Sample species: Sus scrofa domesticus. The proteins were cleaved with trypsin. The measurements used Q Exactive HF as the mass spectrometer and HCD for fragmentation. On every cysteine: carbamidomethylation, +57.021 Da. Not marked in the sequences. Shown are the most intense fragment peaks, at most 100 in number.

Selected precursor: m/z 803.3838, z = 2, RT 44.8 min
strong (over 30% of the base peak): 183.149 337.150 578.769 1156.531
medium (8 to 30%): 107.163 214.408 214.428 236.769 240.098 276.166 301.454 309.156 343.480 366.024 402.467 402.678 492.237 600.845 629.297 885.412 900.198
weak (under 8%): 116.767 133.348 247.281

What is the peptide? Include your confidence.
#1 [-17.0265]-QQPLPSSQQHSETR (99%)

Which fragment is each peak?
240.098 = b2; 276.166 = y2; 309.156 = a3; 337.150 = b3; 492.237 = y4; 578.769 = y10^2; 629.297 = y5; 885.412 = y7; 1156.531 = y10

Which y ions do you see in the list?
y2, y4, y5, y7 and y10.

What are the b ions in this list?
b2 and b3.